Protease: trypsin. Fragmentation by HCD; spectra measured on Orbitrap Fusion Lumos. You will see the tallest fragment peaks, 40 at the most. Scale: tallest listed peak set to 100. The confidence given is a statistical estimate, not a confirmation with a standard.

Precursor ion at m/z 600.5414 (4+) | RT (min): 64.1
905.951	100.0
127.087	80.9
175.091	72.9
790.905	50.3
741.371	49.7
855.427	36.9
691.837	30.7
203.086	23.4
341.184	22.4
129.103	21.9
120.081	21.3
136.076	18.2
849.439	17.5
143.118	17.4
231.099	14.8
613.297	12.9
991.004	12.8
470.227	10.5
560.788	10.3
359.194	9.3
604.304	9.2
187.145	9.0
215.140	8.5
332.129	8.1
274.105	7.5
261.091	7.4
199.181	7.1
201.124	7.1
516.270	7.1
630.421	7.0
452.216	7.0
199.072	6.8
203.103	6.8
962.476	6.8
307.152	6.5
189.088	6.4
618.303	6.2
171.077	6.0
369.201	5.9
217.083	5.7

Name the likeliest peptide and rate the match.
AMESGITEVVFDRN[Deamidated]GYLFHGR
Confidence: near certain, 98%

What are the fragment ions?
y15(2+) (905.951), a2 (175.091), y13(2+) (790.905), y12(2+) (741.371), y14(2+) (855.427), y11(2+) (691.837), b2 (203.086), imm(F) (120.081), imm(Y) (136.076), y7 (849.439), internal TE (231.099), y17(2+) (991.004), y9(2+) (560.788), internal SGIT (359.194), y15(3+) (604.304), internal IT-CO (187.145), internal IT (215.140), b3 (332.129), internal ESG (274.105), internal ME (261.091), y4 (516.270), internal ES-H2O (199.072), internal TE-CO (203.103), internal ES-CO (189.088), y10(2+) (618.303), y3 (369.201), internal ES (217.083)

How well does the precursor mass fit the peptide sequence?
The calculated m/z is 600.5417, so the error is -0.5 ppm.

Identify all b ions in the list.
b2 and b3.

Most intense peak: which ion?
The peak at m/z 905.951 comes from y15(2+), that is, the last 15 residues (TEVVFDRNGYLFHGR), charge 2+.